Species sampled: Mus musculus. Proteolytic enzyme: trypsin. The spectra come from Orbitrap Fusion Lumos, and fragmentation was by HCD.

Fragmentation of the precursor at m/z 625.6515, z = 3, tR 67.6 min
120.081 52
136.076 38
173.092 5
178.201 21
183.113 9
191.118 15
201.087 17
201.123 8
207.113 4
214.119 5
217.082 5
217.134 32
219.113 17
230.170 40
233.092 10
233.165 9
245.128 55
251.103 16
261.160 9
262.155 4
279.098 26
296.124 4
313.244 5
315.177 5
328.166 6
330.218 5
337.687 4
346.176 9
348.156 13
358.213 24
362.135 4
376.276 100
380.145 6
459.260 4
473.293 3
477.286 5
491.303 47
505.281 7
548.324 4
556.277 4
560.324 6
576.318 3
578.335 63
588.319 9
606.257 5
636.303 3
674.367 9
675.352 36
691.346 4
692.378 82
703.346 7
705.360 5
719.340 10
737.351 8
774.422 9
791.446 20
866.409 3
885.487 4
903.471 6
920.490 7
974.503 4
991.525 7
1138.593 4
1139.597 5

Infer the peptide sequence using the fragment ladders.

At charge 3+, a precursor m/z of 625.6515 gives a neutral mass of 1873.933 Da.

y series, reading in from the C-terminus, initial value water plus a proton (19.018):
y1 376.276: +357.258 = K(+229.16)
y2 491.303: +115.027 = D
y3 578.335: +87.032 = S
y4 692.378: +114.043 = N
y5 791.446: +99.068 = V
y6 920.490: +129.044 = E
y7 991.525: +71.035 = A
y8 1138.593: +147.068 = F
Subtract the last y ion from the whole peptide (MH+): 736.35 = an unresolved gap

The b ladder begins at 1.007 (a proton) and is read from the N-terminus:
b2 279.098: +278.091 = perhaps D + Y, or F + M, or M + M(+15.99) (order unknown)
b3 380.145: +101.047 = T
b? 737.351: +357.206 = an unresolved gap

So far the sequence reads {278.091}T{357.206}FAEVNSDK(tmt), with masses in place of the unread parts.

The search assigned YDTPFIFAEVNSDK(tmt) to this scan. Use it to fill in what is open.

- YD: calculated 278.090, observed 278.091
- PFI: calculated 357.205, observed 357.206
Whole peptide: calculated 1873.930 Da, measured 1873.933.

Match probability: 0.99
Annotated peaks:
| m/z | ion |
|---|---|
| 120.081 | F immonium |
| 136.076 | Y immonium |
| 173.092 | internal AE-CO |
| 191.118 | internal FA-CO |
| 201.087 | internal AE |
| 214.119 | internal VN |
| 217.082 | internal DT |
| 217.134 | internal PF-CO |
| 219.113 | internal FA |
| 230.170 | intact tag |
| 233.165 | internal FI-CO |
| 245.128 | internal PF |
| 251.103 | a2 |
| 261.160 | internal FI |
| 279.098 | b2 |
| 328.166 | internal TPF-H2O |
| 337.687 | y4-H2O++ |
| 346.176 | internal TPF |
| 348.156 | internal FAE |
| 358.213 | internal PFI |
| 362.135 | b3-H2O |
| 376.276 | y1 |
| 380.145 | b3 |
| 459.260 | internal TPFI |
| 473.293 | y2-H2O |
| 491.303 | y2 |
| 505.281 | internal PFIF |
| 560.324 | y3-H2O |
| 576.318 | internal PFIFA |
| 578.335 | y3 |
| 606.257 | b5-H2O |
| 674.367 | y4-H2O |
| 675.352 | y4-NH3 |
| 692.378 | y4 |
| 705.360 | internal PFIFAE |
| 719.340 | b6-H2O |
| 737.351 | b6 |
| 774.422 | y5-NH3 |
| 791.446 | y5 |
| 866.409 | b7-H2O |
| 903.471 | y6-NH3 |
| 920.490 | y6 |
| 974.503 | y7-NH3 |
| 991.525 | y7 |
| 1138.593 | y8 |
| 1139.597 | y8 13C |